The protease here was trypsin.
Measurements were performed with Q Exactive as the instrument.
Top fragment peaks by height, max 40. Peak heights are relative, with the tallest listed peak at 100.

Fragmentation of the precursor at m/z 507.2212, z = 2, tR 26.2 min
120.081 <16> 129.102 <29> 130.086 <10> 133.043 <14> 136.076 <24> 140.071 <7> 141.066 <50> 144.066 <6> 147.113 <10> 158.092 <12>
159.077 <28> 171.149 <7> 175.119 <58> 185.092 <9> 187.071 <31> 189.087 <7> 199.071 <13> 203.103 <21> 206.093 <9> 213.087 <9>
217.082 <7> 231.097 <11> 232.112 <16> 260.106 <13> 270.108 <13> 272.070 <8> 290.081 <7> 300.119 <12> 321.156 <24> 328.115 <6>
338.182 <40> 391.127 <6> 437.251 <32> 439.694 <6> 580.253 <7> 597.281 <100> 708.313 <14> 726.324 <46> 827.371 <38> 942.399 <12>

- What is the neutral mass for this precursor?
  1012.428 Da. Working: subtract the proton mass 1.00728 from the m/z, then multiply by 2.

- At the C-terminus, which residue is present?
  Arginine (R)

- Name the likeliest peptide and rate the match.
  {"ADTEC[Carbamidomethyl]VYR": "99%"}

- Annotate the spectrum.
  {"175.119": "y1", "338.182": "y2", "437.251": "y3", "597.281": "y4", "726.324": "y5", "827.371": "y6", "942.399": "y7", "187.071": "b2", "158.092": "y1-NH3", "321.156": "y2-NH3", "580.253": "y4-NH3", "708.313": "y5-H2O", "270.108": "b3-H2O", "159.077": "a2", "189.087": "int DT-CO", "199.071": "int DT-H2O", "203.103": "int TE-CO", "213.087": "int TE-H2O", "217.082": "int DT", "231.097": "int TE", "232.112": "int C[Carbamidomethyl]V-CO", "260.106": "int C[Carbamidomethyl]V", "272.070": "int EC[Carbamidomethyl]-H2O", "290.081": "int EC[Carbamidomethyl]", "391.127": "int TEC[Carbamidomethyl]", "133.043": "C(cam) immonium", "136.076": "Y immonium"}

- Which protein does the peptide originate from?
  Sulfatase-modifying factor enzyme-like domain-containing protein (TDE_0945, Q73P54), residues 183 to 190; it is shared, with other genes numbering 1.

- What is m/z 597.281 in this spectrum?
  m/z 597.281 corresponds to y4, i.e. the last 4 residues (CVYR), charge 1+.

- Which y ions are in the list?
  y1, y2, y3, y4, y5, y6 and y7.